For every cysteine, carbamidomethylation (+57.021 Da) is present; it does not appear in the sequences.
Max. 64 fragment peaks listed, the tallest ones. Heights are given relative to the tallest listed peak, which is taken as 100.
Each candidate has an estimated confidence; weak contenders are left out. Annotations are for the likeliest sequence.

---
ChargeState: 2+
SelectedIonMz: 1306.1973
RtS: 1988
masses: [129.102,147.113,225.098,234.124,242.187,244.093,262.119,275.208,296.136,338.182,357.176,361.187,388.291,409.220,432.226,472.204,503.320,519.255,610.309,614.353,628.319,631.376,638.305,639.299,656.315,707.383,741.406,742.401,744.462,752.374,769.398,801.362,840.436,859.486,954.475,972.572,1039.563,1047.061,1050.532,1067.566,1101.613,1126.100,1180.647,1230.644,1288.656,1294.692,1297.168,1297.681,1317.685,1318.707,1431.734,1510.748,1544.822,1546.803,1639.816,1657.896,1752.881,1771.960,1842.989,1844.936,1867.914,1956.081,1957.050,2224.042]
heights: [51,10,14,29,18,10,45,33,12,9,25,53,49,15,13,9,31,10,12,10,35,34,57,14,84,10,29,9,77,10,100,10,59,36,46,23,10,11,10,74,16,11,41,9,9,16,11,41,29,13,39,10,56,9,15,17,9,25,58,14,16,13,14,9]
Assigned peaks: 147.113 y1 +K, 275.208 y2 +K, 388.291 y3 +L, 503.320 y4 +D, 631.376 y5 +Q, 744.462 y6 +I, 859.486 y7 +D, 972.572 y8 +L, 1101.613 y9 +E, 1230.644 y10 +E, 1317.685 y11 +S, 1431.734 y12 +N, 1544.822 y13 +L, 1657.896 y14 +I, 1771.960 y15 +N, 1842.989 y16 +A, 1956.081 y17 +I, 1047.061 y18 2+ +H, 1126.100 y20 2+ +AS, 262.119 b2 +NF, 361.187 b3 +V, 432.226 b4 +A, 519.255 b5 +S, 656.315 b6 +H, 769.398 b7 +I, 840.436 b8 +A, 954.475 b9 +N, 1067.566 b10 +I, 1180.647 b11 +L, 1294.692 b12 +N, 1510.748 b14 +SE, 1639.816 b15 +E, 1752.881 b16 +L, 1867.914 b17 +D, 129.102 y1-H2O, 614.353 y5-NH3, 638.305 b6-H2O, 752.374 b7-NH3, 1050.532 b10-NH3, 234.124 a2, 628.319 a6, 741.406 a7, 1039.563 a10, 1297.168 parent-H2O 2+, 1297.681 parent-NH3 2+, 225.098 internal SH, 242.187 internal LK, 244.093 internal QD, 296.136 internal ASH, 338.182 internal SHI, 357.176 internal DIQ, 409.220 internal ASHI, 472.204 internal DIQD
Best candidate: NFVASHIANILNSEELDIQDLKK 0.90
Mods: none | Molecular formula: C115H187N31O38 | Backbone bonds with an ion: 21 of 22 | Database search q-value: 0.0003 | Protein's organism: Homo sapiens

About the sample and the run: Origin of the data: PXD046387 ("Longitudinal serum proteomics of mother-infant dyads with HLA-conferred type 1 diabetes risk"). Species: Homo sapiens. Recorded for this sample: material: serum; clinical group: HLA-conferred type 1 diabetes risk. Proteolysis was carried out with trypsin. Instrument: Q Exactive HF, HCD.